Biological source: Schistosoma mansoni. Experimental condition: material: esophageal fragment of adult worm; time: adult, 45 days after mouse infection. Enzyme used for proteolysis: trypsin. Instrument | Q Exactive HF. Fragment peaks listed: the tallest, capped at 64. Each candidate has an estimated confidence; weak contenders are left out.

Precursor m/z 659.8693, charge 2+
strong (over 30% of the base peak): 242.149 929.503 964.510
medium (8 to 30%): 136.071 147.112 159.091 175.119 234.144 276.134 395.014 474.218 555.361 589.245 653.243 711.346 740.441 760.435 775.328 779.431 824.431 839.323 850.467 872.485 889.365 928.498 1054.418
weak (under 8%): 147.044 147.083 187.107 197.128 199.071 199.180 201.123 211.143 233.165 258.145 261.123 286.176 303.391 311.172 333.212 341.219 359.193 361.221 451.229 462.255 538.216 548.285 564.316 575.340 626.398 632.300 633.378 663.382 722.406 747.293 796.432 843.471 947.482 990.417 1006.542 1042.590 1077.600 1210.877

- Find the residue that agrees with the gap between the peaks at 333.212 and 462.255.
  The step is 129.043; glutamate (E) has residue mass 129.043 and matches it.

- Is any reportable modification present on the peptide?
  No, none to report.

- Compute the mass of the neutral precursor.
  Subtract 1.00728 from the m/z and multiply the result by 2: 1317.724 Da.

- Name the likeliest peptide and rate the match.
  GALLNAGFLEVSK
Assignment confidence: firm, 99%

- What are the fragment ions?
  - y1, 147.112
- y2, 234.144
- b3, 242.149
- y3, 333.212
- internal LLN, 341.219
- y4, 462.255
- y5, 575.340
- y6, 722.406
- y7, 779.431
- y8, 850.467
- y9-NH3, 947.482
- y9, 964.510
- y10, 1077.600
Probable co-eluting peptide: GAFIGMNAPLIGR (2+), giving y1 175.119, b3 276.134, y5 555.361, y6 626.398, y7 740.441, y9 928.498